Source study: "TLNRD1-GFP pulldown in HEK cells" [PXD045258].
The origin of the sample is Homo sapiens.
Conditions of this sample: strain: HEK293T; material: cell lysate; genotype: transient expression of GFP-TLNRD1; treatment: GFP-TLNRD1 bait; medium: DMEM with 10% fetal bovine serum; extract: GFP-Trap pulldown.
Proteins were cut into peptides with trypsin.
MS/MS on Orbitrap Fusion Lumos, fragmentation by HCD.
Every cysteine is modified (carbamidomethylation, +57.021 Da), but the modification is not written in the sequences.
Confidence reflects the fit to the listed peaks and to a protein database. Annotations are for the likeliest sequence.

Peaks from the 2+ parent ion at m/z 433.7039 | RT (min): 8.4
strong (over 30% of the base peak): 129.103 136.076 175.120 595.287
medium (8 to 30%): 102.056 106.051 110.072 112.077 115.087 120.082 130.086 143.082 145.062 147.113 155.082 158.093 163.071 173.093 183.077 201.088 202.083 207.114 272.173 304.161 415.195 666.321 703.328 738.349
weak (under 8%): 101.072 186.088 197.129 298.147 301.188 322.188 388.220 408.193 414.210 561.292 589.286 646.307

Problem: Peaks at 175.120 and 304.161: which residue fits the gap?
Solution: The spacing of 129.041 matches glutamate (E), whose residue mass is 129.043.

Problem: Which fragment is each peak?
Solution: 175.120 -> y1 +R | 304.161 -> y2 +E | 595.287 -> y4 +YQ | 298.147 -> y4++ | 666.321 -> y5 +A | 201.088 -> b2 +EA | 158.093 -> y1-NH3 | 414.210 -> y3-H2O | 415.195 -> y3-NH3 | 183.077 -> b2-H2O | 102.056 -> a1 | 173.093 -> a2 | 115.087 -> int. AA-CO | 143.082 -> int. AA | 101.072 -> immonium Q | 136.076 -> immonium Y

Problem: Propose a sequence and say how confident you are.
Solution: {"EAAYQER": 0.95}

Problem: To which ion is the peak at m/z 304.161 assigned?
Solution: m/z 304.161 represents y2, namely the last 2 residues (ER), charge 1+.

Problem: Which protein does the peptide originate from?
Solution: RNA-binding protein 25 (RBM25, P49756), residues 454 to 460.

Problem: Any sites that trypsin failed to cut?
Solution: No site was missed.

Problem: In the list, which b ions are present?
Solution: b2.